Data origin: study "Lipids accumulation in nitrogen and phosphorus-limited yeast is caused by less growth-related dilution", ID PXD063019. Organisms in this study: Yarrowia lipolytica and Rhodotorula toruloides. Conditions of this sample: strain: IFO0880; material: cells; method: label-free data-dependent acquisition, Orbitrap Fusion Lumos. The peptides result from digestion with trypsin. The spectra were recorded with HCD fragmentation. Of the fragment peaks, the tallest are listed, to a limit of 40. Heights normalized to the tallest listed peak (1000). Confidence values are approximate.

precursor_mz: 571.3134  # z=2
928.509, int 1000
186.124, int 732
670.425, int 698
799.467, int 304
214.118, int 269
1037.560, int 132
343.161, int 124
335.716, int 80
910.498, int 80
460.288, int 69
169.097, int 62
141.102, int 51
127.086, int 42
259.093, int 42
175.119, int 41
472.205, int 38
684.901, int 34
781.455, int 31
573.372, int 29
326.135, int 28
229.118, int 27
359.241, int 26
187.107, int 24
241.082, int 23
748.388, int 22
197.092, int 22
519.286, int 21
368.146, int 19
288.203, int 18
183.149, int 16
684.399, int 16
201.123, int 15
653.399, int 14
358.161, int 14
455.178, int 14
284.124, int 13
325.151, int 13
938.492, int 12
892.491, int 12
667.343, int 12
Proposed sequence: NVEEPITALR, 99%
Calculated monoisotopic mass: 1140.6139 Da
Precursor mass error: -1.4 ppm
Share of listed intensity explained: 88%
Bonds covered: 8 of 9
Organism: Rhodotorula toruloides
Termini: one end was not made by the enzyme
Order not fixed by the main ion series: N1-V2
Ion assignments:
928.509, int 1000 [y8]
186.124, int 732 [a2]
670.425, int 698 [y6]
799.467, int 304 [y7]
214.118, int 269 [b2]
1037.560, int 132 [?]
343.161, int 124 [b3]
335.716, int 80 [y6++]
910.498, int 80 [y8-H2O]
460.288, int 69 [y4]
169.097, int 62 [?]
141.102, int 51 [?]
127.086, int 42 [?]
259.093, int 42 [int. EE]
175.119, int 41 [y1]
472.205, int 38 [b4]
684.901, int 34 [?]
781.455, int 31 [y7-H2O]
573.372, int 29 [y5]
326.135, int 28 [b3-NH3]
229.118, int 27 [int. VE]
359.241, int 26 [y3]
187.107, int 24 [?]
241.082, int 23 [int. EE-H2O]
748.388, int 22 [?]
197.092, int 22 [b2-NH3]
519.286, int 21 [?]
368.146, int 19 [?]
288.203, int 18 [y2]
183.149, int 16 [?]
684.399, int 16 [?]
201.123, int 15 [int. VE-CO]
653.399, int 14 [y6-NH3]
358.161, int 14 [int. VEE]
455.178, int 14 [b4-NH3]
284.124, int 13 [?]
325.151, int 13 [b3-H2O]
938.492, int 12 [?]
892.491, int 12 [?]
667.343, int 12 [?]